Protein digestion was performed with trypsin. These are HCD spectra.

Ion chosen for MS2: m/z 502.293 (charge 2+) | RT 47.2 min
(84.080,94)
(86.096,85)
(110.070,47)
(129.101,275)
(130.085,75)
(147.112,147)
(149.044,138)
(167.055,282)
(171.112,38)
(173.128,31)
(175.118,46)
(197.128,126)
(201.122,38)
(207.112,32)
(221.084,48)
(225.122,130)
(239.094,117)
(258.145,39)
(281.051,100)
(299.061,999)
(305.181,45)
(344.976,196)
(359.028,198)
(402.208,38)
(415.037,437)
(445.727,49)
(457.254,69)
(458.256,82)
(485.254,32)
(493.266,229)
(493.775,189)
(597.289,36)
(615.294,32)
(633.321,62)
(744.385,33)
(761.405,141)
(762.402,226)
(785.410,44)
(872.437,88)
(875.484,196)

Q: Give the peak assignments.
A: {"y1 +K": 147.112, "y3 +SA": 305.181, "y7": 762.402, "y8 +L": 875.484, "b4": 458.256, "y1-H2O": 129.101, "y1-NH3": 130.085, "y2-NH3": 201.122, "y7-H2O": 744.385, "parent-NH3^2": 493.775, "imm. K-NH3": 84.080, "imm. L/I": 86.096}

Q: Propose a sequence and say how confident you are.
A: KLESQLSAK (confidence 99%)

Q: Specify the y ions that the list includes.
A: y1, y3, y7 and y8.

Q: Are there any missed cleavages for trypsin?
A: After K1; 1 in total.